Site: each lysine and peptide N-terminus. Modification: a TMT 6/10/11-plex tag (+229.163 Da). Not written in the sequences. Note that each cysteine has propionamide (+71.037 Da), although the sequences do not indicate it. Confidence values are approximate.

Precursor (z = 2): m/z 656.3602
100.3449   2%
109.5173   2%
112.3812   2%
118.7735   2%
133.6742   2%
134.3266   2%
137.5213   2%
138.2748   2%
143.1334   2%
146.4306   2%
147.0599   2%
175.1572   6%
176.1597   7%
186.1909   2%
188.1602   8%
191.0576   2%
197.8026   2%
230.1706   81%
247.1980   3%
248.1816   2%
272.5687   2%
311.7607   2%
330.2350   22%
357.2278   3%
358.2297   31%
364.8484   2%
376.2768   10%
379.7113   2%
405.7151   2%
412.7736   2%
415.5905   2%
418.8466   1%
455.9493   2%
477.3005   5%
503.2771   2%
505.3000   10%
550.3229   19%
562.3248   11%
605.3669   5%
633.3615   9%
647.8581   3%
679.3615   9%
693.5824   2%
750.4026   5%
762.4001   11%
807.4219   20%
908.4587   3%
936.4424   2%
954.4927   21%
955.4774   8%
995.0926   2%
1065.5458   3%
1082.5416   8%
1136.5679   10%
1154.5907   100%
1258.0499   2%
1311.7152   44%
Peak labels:
376.2768  y1
550.3229  y2
679.3615  y3
750.4026  y4
807.4219  y5
954.4927  y6
358.2297  b1
505.3000  b2
562.3248  b3
633.3615  b4
762.4001  b5
936.4424  b6
330.2350  a1
477.3005  a2
647.8581  parent-NH3²⁺
1311.7152  parent
230.1706  whole tag
Interpretation: QFGAECK - very high, 99%
Modifications: only the fixed ones; Molecular formula: C52[13C]8H96N12[15N]2O16S; Calculated monoisotopic mass: 1310.7059 Da; Precursor error: -0.0 ppm; Explained intensity: 59%; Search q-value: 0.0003; Residues the ladder does not order: none

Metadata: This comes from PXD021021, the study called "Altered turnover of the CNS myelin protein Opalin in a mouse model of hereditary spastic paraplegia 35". Sampled organism(s): Mus musculus. Recorded for this sample: material: brain myelin; mixed conditions: wild type and FA2H knockout at 6, 13 and 17 months. Digestion of the proteins employed trypsin. The data come from LTQ Orbitrap Velos. Multiply charged fragments may be listed at their singly charged m/z, since the data were charge-deconvoluted.